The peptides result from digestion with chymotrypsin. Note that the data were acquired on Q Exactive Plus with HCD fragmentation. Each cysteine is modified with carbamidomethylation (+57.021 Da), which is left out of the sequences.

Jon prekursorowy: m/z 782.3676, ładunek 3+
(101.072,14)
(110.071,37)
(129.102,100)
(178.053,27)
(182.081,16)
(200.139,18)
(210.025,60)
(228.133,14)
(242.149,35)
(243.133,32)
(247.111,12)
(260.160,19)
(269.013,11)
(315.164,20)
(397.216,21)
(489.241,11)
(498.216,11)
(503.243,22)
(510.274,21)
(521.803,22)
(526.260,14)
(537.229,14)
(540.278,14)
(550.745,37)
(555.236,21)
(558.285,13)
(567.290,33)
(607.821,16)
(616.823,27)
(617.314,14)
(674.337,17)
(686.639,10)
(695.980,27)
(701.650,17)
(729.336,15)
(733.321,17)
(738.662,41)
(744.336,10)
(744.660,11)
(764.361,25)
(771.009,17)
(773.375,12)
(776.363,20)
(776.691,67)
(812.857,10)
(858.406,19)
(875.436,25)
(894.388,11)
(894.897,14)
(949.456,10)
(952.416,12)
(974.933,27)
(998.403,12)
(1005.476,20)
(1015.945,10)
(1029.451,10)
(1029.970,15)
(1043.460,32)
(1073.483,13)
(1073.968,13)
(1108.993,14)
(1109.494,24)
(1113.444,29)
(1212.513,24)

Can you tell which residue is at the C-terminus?
It is leucine or isoleucine (L/I).

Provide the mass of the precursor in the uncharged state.
The neutral mass is 2344.081 Da, from (m/z − 1.00728) × 3.

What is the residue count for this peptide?
19 residues.

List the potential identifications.
#1 KADKDYHFKVDNDENEHQL	confident

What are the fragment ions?
  776.691 prec-NH3+++
  110.071 imm H
  242.149 y2-H2O
  567.290 b9++
  243.133 y2-NH3
  1043.460 b17++
  1113.444 y9
  616.823 b10++
  974.933 b16++
  1109.494 y18++ iso1
  1212.513 y10
  503.243 b8++
  397.216 y3
  1005.476 b8
  315.164 b3
  776.363 prec-H2O+++
  260.160 y2
  858.406 b7
  200.139 b2
  674.337 b11++
  607.821 b10-H2O++
  101.072 imm Q
  894.897 y14++ iso1
  1108.993 y18++
  540.278 b5-H2O
  526.260 y4
  1073.483 y17++
  558.285 b5
  998.403 y8
  894.388 y14++
  744.336 y12++
  1015.945 y16++
  812.857 y13++

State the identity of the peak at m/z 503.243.
The peak at m/z 503.243 is b8++: the first 8 residues (KADKDYHF), charge 2+.

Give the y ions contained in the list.
y2, y3, y4, y8, y9, y10, y12, y13, y14, y16, y17 and y18.

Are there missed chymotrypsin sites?
The enzyme failed to cut after Y6 and F8, giving a count of 2.